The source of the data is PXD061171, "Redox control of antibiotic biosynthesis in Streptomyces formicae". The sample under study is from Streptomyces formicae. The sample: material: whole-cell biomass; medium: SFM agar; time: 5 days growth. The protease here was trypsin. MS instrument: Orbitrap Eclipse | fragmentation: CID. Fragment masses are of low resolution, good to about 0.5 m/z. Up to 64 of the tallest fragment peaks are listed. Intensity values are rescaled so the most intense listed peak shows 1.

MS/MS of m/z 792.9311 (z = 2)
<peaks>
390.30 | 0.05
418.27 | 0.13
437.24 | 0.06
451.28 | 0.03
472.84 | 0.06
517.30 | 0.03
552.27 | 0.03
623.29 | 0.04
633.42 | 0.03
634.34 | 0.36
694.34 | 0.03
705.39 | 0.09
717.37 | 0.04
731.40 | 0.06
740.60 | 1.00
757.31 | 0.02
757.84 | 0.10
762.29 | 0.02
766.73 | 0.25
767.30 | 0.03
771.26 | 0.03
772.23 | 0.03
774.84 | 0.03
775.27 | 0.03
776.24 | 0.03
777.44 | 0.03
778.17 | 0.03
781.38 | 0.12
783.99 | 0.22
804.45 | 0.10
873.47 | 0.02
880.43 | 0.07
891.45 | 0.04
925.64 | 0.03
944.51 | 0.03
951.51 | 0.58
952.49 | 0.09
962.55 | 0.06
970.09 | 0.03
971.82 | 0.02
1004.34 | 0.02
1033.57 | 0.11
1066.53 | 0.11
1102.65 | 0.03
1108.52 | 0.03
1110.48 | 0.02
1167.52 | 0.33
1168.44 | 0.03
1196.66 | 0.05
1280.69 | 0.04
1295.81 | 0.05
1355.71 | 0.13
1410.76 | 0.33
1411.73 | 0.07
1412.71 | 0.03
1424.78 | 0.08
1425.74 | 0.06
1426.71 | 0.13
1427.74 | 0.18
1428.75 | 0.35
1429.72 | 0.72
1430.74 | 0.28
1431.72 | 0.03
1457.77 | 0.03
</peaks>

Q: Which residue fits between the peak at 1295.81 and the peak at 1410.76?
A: Taking the difference yields 114.95, in agreement with aspartate (D), residue mass 115.03.

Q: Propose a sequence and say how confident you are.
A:
1. [TMTpro]-LTDAVSAAYVDR [very strong]

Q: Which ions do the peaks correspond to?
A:
a1: 390.30
b1: 418.27
y4: 552.27
y5: 623.29
b3: 634.34
y6: 694.34
b4: 705.39
y7: 781.38
precursor-H2O²⁺: 783.99
b5: 804.45
b6-H2O: 873.47
y8: 880.43
b6: 891.45
b7-H2O: 944.51
y9: 951.51
y9 isotope: 952.49
b7: 962.55
b8: 1033.57
y10: 1066.53
y11: 1167.52
y11 isotope: 1168.44
b9: 1196.66
b10: 1295.81
b11: 1410.76
b11 isotope: 1411.73

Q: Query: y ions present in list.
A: y4, y5, y6, y7, y8, y9, y10 and y11.

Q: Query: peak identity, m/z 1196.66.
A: m/z 1196.66 corresponds to b9, i.e. the first 9 residues (LTDAVSAAY), charge 1+.